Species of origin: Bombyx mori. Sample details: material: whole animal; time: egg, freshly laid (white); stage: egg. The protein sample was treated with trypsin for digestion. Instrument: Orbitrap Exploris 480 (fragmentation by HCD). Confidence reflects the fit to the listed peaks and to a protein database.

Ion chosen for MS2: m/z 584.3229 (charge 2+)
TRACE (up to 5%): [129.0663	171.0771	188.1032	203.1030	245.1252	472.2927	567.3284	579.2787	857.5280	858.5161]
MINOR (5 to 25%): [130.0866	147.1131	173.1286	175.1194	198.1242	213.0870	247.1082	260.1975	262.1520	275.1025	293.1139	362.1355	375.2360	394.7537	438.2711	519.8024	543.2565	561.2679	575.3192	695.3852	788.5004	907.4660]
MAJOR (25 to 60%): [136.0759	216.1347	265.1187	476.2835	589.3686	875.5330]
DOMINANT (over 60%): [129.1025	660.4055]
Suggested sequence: EYSKALTLSR (0.99)
Chemical formula: C51H86N14O17
Mass error: +1.5 ppm
Bonds covered: 9 of 9
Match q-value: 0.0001
Fragment assignments: 175.1194 (y1+); 262.1520 (y2+); 375.2360 (y3+); 476.2835 (y4+); 589.3686 (y5+); 660.4055 (y6+); 788.5004 (y7+); 394.7537 (y7++); 875.5330 (y8+); 438.2711 (y8++); 519.8024 (y9++); 293.1139 (b2+); 579.2787 (b5+); 245.1252 (y2-NH3+); 857.5280 (y8-H2O+); 275.1025 (b2-H2O+); 362.1355 (b3-H2O+); 561.2679 (b5-H2O+); 265.1187 (a2+); 575.3192 (precursor-H2O++); 198.1242 (internal SK-H2O); 216.1347 (internal SK); 136.0759 (Imm-Y)